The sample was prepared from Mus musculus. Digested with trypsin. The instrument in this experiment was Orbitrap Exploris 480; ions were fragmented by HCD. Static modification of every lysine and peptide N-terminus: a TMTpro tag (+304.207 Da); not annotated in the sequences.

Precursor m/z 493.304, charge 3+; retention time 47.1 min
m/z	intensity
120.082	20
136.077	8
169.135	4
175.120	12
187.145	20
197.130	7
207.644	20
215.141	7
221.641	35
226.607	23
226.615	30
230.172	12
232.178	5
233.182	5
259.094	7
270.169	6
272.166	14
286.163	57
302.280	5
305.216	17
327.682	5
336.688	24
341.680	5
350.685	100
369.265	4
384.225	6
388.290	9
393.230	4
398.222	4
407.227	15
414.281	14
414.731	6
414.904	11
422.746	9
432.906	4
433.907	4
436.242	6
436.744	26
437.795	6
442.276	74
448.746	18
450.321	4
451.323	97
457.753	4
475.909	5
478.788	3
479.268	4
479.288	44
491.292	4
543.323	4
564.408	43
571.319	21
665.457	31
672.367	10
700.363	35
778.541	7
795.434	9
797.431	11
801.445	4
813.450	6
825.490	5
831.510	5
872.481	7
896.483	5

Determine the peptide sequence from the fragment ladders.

The 3+ precursor at m/z 493.304 corresponds to a neutral mass of 1476.890 Da.

y ions, from the C-terminus, starting at water plus a proton (19.018):
y1 451.323: +432.305 = K(+304.21)
y2 564.408: +113.085 = L/I
y3 665.457: +101.049 = T
y4 778.541: +113.084 = L/I
Delta (MH+ - last y): 699.36 = an unresolved gap

b ladder as read from the N-terminus, with a proton (1.007) as the base:
b1 442.276: +441.269 = H with the terminal +304.21
b2 571.319: +129.043 = E
b3 700.363: +129.044 = E
b4 813.450: +113.087 = L/I
From the last b ion to the whole peptide (MH+, less water): 646.44 = an unresolved gap

Assigned peptide HEELTIK, theoretical mass 1476.880 Da. Telling L from I takes more than these masses.

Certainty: near certain, 99%
Fragment ions: 187.145 internal LT-CO, 197.130 internal LT-H2O, 215.141 internal LT, 221.641 b1++, 259.094 internal EE, 286.163 b2++, 305.216 whole tag, 341.680 b3-H2O++, 350.685 b3++, 398.222 b4-H2O++, 407.227 b4++, 414.281 a1, 442.276 b1, 448.746 b5-H2O++, 451.323 y1, 457.753 b5++, 543.323 a2, 564.408 y2, 571.319 b2, 665.457 y3, 672.367 a3, 700.363 b3, 778.541 y4, 795.434 b4-H2O, 813.450 b4, 896.483 b5-H2O